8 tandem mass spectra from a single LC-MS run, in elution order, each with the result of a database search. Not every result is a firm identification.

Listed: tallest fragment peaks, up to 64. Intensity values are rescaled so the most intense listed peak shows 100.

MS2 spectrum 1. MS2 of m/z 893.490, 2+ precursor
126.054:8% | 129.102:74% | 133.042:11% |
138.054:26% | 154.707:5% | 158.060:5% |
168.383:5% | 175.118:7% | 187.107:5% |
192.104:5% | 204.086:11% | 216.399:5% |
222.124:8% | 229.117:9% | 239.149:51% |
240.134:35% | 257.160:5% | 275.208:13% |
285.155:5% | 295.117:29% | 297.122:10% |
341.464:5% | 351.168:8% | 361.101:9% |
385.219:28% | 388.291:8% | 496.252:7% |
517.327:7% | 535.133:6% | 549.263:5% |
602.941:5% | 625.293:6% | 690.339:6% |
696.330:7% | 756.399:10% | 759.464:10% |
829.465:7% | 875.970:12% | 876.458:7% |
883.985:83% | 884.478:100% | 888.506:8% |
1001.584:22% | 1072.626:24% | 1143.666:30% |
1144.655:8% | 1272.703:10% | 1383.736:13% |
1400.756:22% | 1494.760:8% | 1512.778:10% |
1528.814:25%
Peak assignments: 275.21 y2, 388.29 y3, 517.33 y4, 759.46 y6, 888.51 y7, 1001.58 y8, 1072.63 y9, 1143.67 y10, 1272.70 y11, 1400.76 y12, 1528.81 y13, 257.16 b2, 385.22 b3, 129.10 y1-18, 1383.74 y12-17, 756.40 y13-17(2+), 239.15 b2-18, 240.13 b2-17, 496.25 b4-17, 625.29 b5-17, 696.33 b6-17, 690.34 b12-18(2+), 883.99 parent-18(2+), 884.48 parent-17(2+)
Putative IDs: {"QKQQEAALELEELKK isolated at M+1": 0.90}

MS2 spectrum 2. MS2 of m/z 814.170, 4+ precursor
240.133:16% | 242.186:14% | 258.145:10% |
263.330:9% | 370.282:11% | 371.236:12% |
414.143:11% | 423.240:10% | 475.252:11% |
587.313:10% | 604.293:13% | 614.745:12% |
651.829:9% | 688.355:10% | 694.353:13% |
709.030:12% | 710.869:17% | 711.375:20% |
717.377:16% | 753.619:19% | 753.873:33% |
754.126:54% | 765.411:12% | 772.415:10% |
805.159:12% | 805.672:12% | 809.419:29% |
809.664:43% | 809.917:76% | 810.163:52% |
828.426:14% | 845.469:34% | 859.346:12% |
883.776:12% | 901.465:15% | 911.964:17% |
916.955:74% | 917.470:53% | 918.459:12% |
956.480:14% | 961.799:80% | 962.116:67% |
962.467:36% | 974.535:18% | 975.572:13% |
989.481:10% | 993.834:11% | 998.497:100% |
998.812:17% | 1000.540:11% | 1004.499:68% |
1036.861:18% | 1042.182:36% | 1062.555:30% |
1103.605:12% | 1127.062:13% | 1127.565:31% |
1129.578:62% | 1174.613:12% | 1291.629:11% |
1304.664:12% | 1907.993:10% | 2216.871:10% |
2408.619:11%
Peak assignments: 475.25 y4, 604.29 y5, 717.38 y6, 845.47 y7, 423.24 y7(2+), 587.31 y10(2+), 651.83 y11(2+), 765.41 y13(2+), 916.96 y16(2+), 998.50 y17(2+), 1062.56 y18(2+), 1127.06 y19(2+), 961.80 y25(3+), 1004.50 y26(3+), 753.62 y26(4+), 1042.18 y27(3+), 242.19 b2, 370.28 b3, 772.42 b7, 258.15 b7(3+), 901.47 b8, 1000.54 b9, 1129.58 b10, 710.87 b12(2+), 911.96 b16(2+), 883.78 b23(3+), 989.48 y17-18(2+), 809.92 b14-18(2+), 809.42 parent-18(4+), 809.66 parent-17(4+), 711.38 b12(2+) iso1, 753.87 y26(4+) iso1, 754.13 y26(4+) iso2, 1127.57 y19(2+) iso1
Putative IDs: {"KLKGTEDEVEKYSESVKEAQEKLEQAEK isolated at M+1": 0.90}

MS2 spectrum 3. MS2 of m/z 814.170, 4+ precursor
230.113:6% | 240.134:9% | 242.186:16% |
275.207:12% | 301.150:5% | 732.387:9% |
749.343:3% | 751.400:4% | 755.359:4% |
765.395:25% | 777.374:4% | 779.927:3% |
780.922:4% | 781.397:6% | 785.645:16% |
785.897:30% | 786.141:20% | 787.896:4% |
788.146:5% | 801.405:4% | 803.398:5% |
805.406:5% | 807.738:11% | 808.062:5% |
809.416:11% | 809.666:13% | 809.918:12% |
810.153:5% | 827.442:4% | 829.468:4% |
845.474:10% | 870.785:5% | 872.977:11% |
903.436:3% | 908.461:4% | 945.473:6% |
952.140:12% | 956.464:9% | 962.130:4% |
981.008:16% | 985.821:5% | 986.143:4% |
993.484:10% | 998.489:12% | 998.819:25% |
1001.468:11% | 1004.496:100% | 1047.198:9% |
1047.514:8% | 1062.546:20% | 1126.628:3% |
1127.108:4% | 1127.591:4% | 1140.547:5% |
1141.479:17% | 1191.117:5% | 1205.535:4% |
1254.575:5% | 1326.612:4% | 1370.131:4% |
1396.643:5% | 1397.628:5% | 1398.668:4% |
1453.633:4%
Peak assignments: 275.21 y2, 732.39 y6, 845.47 y7, 779.93 y13(2+), 829.47 y14(2+), 872.98 y15(2+), 981.01 y17(2+), 1062.55 y18(2+), 751.40 y19(3+), 1191.12 y20(2+), 827.44 y21(3+), 1004.50 y26(3+), 1047.20 y27(3+), 785.65 y27(4+), 242.19 b2, 1001.47 b9, 1140.55 b20(2+), 803.40 b21(3+), 993.48 b26(3+), 755.36 b7-18, 903.44 b16-17(2+), 809.42 parent-18(4+), 809.67 parent-17(4+), 785.90 y27(4+) iso1, 786.14 y27(4+) iso2, 809.92 parent-17(4+) iso1
Putative IDs: {"LKGTEDEVEKYSESVKEAQEKLEQAEKK isolated at M+1": 0.90}

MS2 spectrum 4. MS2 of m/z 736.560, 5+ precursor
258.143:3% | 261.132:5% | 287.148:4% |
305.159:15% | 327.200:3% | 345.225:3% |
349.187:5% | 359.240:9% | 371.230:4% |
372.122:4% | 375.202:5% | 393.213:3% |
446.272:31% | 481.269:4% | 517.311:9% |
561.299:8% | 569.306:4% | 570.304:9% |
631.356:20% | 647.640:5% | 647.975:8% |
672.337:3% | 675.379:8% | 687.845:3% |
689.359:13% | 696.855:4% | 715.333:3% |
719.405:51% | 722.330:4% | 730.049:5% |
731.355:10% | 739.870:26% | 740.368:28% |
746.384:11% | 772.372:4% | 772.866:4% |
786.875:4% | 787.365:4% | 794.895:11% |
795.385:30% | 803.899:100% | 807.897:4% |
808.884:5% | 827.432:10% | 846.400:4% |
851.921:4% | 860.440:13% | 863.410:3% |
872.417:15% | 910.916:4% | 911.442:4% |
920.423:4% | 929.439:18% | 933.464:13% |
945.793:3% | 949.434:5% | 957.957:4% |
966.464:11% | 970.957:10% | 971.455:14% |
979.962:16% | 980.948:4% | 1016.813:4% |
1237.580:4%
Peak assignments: 359.24 y3, 446.27 y4, 517.31 y5, 631.36 y6, 746.38 y7, 739.87 y13(2+), 803.90 y14(2+), 860.44 y15(2+), 258.14 b2, 371.23 b3, 772.37 b12(2+), 807.90 b13(2+), 872.42 b14(2+), 929.44 b15(2+), 979.96 b16(2+), 827.43 y8-18, 687.85 y12-17(2+), 731.36 y13-17(2+), 794.90 y14-18(2+), 795.39 y14-17(2+), 851.92 y15-17(2+), 863.41 b14-18(2+), 920.42 b15-18(2+), 970.96 b16-18(2+), 971.46 b16-17(2+), 740.37 y13(2+) iso1
Putative IDs: {"EKLQEEMLQREEAENTLQSFRQDVDNASLAR isolated at M+1": 0.85}

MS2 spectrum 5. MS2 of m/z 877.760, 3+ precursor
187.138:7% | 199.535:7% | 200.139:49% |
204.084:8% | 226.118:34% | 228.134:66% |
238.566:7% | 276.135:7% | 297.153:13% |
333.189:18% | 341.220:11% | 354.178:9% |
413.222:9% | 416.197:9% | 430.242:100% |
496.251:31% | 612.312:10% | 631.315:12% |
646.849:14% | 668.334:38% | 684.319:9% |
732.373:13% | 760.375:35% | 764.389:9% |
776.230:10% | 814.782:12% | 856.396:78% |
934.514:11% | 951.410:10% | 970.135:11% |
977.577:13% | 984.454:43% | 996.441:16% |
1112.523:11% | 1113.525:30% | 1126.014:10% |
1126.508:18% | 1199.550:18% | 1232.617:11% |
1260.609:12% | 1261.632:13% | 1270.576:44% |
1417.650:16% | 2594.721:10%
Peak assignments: 333.19 y3, 496.25 y4, 668.33 y6, 856.40 y8, 984.45 y9, 1112.52 y10, 1199.55 y11, 1270.58 y12, 1417.65 y13, 760.38 b14(2+)
Putative IDs: {"[+43.0058]-NIIGLQMGTN[+0.9840]KFASQQGMTAYGTR": 0.45, "[+43.0058]-NIIGLQ[+0.9840]MGTNKFASQQGMTAYGTR": 0.25, "[+43.0058]-N[+0.9840]IIGLQMGTNKFASQQGMTAYGTR": 0.20}

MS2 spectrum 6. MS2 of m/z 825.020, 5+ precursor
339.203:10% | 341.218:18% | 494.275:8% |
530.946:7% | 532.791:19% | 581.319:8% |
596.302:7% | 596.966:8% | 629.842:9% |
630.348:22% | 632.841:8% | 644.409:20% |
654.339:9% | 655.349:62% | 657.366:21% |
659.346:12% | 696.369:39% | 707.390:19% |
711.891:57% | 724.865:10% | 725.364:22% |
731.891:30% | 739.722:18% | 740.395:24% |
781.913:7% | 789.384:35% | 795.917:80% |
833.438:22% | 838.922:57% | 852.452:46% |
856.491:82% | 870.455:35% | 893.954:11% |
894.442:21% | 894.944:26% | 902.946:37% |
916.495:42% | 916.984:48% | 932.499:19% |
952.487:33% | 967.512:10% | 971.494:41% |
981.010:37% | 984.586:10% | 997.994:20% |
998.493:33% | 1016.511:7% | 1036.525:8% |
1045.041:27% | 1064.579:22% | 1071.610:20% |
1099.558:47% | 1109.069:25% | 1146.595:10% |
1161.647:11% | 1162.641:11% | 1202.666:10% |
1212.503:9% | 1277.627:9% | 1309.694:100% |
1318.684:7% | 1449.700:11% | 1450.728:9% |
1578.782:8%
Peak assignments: 644.41 y6, 856.49 y8, 984.59 y9, 1071.61 y10, 1202.67 y11, 659.35 y12(2+), 724.87 y13(2+), 789.38 y14(2+), 838.92 y15(2+), 902.95 y16(2+), 952.49 y17(2+), 1016.51 y18(2+), 494.28 b4, 696.37 b11(2+), 731.89 b12(2+), 795.92 b13(2+), 530.95 b13(3+), 852.45 b14(2+), 916.50 b15(2+), 981.01 b16(2+), 654.34 b16(3+), 1045.04 b17(2+), 1109.07 b18(2+), 739.72 b18(3+), 893.95 y16-18(2+), 894.44 y16-17(2+), 1036.53 b17-17(2+), 1450.73 b24-18(2+), 725.36 y13(2+) iso1, 894.94 y16-17(2+) iso1
Putative IDs: {"KVHEEEIRELQAQLQEQQVQVEMDMSKPDLTAALR isolated at M+1": 0.90}

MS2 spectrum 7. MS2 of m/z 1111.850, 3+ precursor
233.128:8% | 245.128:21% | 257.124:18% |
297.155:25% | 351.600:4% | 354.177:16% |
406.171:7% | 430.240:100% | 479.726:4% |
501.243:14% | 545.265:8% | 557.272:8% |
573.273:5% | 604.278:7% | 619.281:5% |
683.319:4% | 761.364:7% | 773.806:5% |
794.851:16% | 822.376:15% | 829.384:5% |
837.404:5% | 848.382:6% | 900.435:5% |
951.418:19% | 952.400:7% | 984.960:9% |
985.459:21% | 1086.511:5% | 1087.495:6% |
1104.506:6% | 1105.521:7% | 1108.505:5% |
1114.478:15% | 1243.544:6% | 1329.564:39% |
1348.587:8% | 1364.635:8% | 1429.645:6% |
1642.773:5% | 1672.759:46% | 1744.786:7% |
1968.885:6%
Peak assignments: 430.24 y4, 545.27 y5, 822.38 y7, 951.42 y8, 1114.48 y9, 1329.56 y11, 1672.76 y14, 1968.89 y17, 984.96 y17(2+), 257.12 b2, 354.18 b3, 604.28 b5, 829.38 b7, 1104.51 b9, 1364.64 b11, 245.13 y2-17, 683.32 b6-18, 1086.51 b9-18, 1087.50 b9-17, 1642.77 b14-18, 1105.52 parent-18(3+), 297.16 PQA internal, 501.24 PQQF internal, 557.27 PYPQA internal, 761.36 PQQFPY internal, 985.46 y17(2+) iso1
Putative IDs: {"QQPSYPQQFPYPQAPFVSQYENYDPASR isolated at M+1": 0.90}

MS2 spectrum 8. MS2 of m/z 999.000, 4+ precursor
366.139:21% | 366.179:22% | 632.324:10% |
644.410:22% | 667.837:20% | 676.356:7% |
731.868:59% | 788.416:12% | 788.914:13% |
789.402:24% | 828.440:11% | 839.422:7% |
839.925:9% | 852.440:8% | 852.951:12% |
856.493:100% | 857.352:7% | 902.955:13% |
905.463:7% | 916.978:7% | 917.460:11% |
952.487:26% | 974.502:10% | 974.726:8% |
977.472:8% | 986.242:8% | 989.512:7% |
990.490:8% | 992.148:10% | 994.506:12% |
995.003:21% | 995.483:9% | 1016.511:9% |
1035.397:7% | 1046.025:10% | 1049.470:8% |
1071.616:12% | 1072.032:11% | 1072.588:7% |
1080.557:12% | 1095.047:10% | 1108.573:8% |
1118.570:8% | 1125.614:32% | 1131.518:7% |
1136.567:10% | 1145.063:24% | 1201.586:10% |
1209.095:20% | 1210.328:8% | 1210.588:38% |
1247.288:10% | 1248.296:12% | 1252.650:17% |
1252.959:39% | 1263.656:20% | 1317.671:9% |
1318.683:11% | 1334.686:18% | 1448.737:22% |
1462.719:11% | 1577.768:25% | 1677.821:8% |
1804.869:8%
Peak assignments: 644.41 y6, 856.49 y8, 1071.62 y10, 1317.67 y12, 1448.74 y13, 1577.77 y14, 789.40 y14(2+), 1804.87 y16, 902.96 y16(2+), 952.49 y17(2+), 1016.51 y18(2+), 1080.56 y19(2+), 1145.06 y20(2+), 1209.10 y21(2+), 366.18 b3, 1263.66 b10, 632.32 b10(2+), 1334.69 b11, 667.84 b11(2+), 1462.72 b12, 731.87 b12(2+), 788.42 b13(2+), 852.44 b14(2+), 916.98 b15(2+), 1072.03 y19-17(2+), 1136.57 y20-17(2+), 994.51 parent-17(4+), 788.91 b13(2+) iso1, 1318.68 y12 iso1
Putative IDs: {"VHEEEIRELQAQLQEQQVQVEMDMSKPDLTAALR isolated at M+1": 0.75, "VHEEEIRELQAQLQ[+0.9840]EQQVQVEMDMSKPDLTAALR": 0.10}

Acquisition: Taxon: Homo sapiens. The sample: material: saphenous vein tissue; clinical group: normal saphenous vein; extract: 4 M guanidine hydrochloride extract. Digestion: trypsin. The spectra were recorded with HCD fragmentation.